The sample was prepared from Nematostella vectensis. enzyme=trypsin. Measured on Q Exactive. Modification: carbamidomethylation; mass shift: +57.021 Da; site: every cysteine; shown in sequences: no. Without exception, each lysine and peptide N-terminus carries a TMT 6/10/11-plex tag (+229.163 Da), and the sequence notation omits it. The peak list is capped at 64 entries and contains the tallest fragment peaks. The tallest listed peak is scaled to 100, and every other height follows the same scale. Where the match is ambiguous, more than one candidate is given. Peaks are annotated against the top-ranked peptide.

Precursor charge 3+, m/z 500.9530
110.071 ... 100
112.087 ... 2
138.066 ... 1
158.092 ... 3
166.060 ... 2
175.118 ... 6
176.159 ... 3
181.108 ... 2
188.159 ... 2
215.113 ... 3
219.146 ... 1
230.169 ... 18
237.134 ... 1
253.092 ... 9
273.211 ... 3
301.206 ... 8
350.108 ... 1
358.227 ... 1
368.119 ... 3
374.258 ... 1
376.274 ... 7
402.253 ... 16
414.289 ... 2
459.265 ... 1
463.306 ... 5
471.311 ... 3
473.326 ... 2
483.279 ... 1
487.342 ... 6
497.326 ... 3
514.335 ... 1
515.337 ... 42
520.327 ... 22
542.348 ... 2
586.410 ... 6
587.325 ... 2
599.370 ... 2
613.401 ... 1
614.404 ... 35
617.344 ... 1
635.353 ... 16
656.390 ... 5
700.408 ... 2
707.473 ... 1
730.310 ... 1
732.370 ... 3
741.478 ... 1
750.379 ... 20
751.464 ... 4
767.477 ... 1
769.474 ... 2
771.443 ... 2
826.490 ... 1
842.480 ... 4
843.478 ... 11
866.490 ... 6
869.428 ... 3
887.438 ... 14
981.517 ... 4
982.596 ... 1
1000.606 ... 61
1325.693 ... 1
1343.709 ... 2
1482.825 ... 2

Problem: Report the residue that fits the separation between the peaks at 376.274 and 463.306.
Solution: The interval measures 87.032 and matches serine (S), residue mass 87.032.

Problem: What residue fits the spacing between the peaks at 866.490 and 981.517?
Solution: For a gap of 115.027, the match is aspartate (D), with residue mass 115.027.

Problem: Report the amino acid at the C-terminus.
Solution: Lysine, i.e. K.

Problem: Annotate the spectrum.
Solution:
376.27	y1 +K
463.31	y2 +S
520.33	y3 +G
635.35	y4 +D
750.38	y5 +D
887.44	y6 +H
301.21	b1 +A
402.25	b2 +T
515.34	b3 +L
614.40	b4 +V
751.46	b5 +H
866.49	b6 +D
981.52	b7 +D
617.34	y4-H2O
732.37	y5-H2O
869.43	y6-H2O
497.33	b3-H2O
273.21	a1
374.26	a2
487.34	a3
586.41	a4
237.13	internal-VH
253.09	internal-HD
368.12	internal-HDD
110.07	H immonium
230.17	tag ion

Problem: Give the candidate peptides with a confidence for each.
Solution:
1) ATLVHDDGSK	secure

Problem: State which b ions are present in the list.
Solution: b1, b2, b3, b4, b5, b6 and b7.